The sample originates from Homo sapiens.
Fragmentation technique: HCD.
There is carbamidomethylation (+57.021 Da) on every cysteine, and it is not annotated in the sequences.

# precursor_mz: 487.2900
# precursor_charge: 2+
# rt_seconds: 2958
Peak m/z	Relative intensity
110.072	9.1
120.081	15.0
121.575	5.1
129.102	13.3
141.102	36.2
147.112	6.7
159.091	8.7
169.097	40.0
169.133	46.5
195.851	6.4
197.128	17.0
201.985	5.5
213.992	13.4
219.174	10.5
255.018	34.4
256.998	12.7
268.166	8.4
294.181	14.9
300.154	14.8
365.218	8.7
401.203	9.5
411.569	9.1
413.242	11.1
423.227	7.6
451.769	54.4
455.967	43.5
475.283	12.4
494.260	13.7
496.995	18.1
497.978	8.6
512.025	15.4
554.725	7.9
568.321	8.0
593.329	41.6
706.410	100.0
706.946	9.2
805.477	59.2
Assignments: immonium F 120.081; y1-H2O 129.102; a2 141.102; y1 147.112; b2 169.097; internal PV-CO 169.133; internal PV 197.128; b3 268.166; y2 294.181; internal VEA 300.154; y3 365.218; internal IVEA 413.242; y8^2 451.769; y4 494.260; y5 593.329; y6 706.410; y7 805.477
First choice: APVIVEAFK
Assignment confidence: confident
Next best: none
Mods: none; Elemental formula: C47H76N10O12; Theoretical neutral mass: 972.5644 Da; Precursor error: +1.1 ppm; Protein: Regulation of nuclear pre-mRNA domain-containing protein 1A (RPRD1A, Q96P16); Taxon: Homo sapiens